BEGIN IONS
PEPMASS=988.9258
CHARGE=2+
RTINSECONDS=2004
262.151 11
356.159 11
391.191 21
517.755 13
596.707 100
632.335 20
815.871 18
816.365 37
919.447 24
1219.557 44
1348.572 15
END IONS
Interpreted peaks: 262.151 -> y2; 391.191 -> y3; 632.335 -> y5; 815.871 -> y15^2; 919.447 -> y8; 1219.557 -> y11; 1348.572 -> y12
Sequence: SSGDPANEGNESAEQIESR
Confidence: 0.90
Modifications: none
Elemental formula: C76H121N25O37
Calculated mass: 1975.8355 Da
Matched intensity: 49%
Cleavages seen: 7 of 18
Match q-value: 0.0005
Residues the ladder does not order: S1-D4, P5-N7, G9-E11, S12-E14, Q15-I16, S18-R19

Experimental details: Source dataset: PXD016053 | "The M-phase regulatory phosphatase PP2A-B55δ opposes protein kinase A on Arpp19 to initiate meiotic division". Sample origin: Xenopus laevis. Digested with trypsin. These spectra were measured on Q Exactive Plus.